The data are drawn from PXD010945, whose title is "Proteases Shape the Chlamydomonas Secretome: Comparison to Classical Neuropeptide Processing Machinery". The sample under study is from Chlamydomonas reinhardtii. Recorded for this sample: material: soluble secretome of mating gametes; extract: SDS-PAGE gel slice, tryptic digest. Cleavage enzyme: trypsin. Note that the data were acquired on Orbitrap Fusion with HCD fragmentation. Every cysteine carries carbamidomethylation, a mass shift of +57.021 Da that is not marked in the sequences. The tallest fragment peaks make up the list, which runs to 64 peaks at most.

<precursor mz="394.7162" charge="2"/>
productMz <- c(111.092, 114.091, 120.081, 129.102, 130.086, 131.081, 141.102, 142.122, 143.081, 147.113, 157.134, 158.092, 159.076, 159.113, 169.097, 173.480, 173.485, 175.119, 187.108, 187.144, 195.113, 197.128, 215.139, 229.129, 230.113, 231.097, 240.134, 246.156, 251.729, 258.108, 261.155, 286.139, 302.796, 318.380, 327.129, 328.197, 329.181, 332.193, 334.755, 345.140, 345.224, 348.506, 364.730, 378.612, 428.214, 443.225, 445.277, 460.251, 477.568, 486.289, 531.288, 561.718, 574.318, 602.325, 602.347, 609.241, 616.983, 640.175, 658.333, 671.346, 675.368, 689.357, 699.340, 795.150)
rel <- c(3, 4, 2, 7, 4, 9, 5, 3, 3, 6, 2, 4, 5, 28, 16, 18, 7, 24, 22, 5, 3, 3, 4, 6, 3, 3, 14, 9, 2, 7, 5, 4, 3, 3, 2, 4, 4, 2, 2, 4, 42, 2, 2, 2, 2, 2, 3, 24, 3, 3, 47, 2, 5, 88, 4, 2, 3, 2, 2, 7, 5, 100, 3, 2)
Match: VSAADVAR
Reliability: secure, 99%
Close rivals: none close
Elemental formula: C32H57N11O12
Calculated mass: 787.4188 Da
Precursor mass error: -1.2 ppm
Backbone bonds with an ion: 7 of 7
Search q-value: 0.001
Source protein: fructose-bisphosphate aldolase (CHLRE_02g093450v5, A8I9H5)
Observed mass: 787.418 Da
Residues the ladder does not order: none
Fragment annotation: int(SA-CO) = 131.08, int(AA) = 143.08, y1-NH3+ = 158.09, int(SA) = 159.08, a2+ = 159.11, b2-H2O+ = 169.10, y1+ = 175.12, b2+ = 187.11, y2-NH3+ = 229.13, int(SAA) = 230.11, b3-H2O+ = 240.13, y2+ = 246.16, int(AAD) = 258.11, int(ADV) = 286.14, y3-NH3+ = 328.20, b4+ = 329.18, int(SAAD) = 345.14, y3+ = 345.22, y4-NH3+ = 443.23, y4+ = 460.25, y5+ = 531.29, y6+ = 602.33, y7-H2O+ = 671.35, y7+ = 689.36